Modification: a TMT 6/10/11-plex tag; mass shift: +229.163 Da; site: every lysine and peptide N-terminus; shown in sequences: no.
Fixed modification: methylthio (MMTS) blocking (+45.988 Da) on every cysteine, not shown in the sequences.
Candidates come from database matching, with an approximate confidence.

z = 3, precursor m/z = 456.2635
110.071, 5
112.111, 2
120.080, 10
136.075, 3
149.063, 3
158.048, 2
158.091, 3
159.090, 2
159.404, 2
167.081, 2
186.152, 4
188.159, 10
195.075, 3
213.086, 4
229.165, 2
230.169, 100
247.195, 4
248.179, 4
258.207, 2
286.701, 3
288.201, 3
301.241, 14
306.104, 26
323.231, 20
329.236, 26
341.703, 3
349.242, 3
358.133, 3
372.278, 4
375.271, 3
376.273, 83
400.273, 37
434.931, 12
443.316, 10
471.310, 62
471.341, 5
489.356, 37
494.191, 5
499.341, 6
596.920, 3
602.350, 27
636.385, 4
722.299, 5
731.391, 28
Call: VAAMEM(ox)LK
P(correct): 99%
Modified residues: oxidation on M6 | Formula: C54[13C]8H109N11[15N]2O16S2 | Monoisotopic mass: 1365.7766 Da | Mass error: -5.8 ppm | Matched intensity: 74% | Cleavages seen: 7 of 7 | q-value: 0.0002 | Residues the ladder does not order: none
Peak labels:
mz,ion
230.169,whole tag
301.241,a1
329.236,b1
372.278,a2
376.273,y1
400.273,b2
434.931,parent-CH4SO(3+)
443.316,a3
471.310,b3
489.356,y2
602.350,b4
636.385,y3
731.391,b5

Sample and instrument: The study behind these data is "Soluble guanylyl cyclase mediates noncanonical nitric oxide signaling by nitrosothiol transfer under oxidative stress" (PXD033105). Organisms in this study: Mus musculus and Rattus norvegicus. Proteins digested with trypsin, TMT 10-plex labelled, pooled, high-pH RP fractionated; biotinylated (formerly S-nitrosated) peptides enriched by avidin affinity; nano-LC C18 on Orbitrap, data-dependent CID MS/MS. The enzyme used for digestion was trypsin. Which instrument? Q Exactive HF.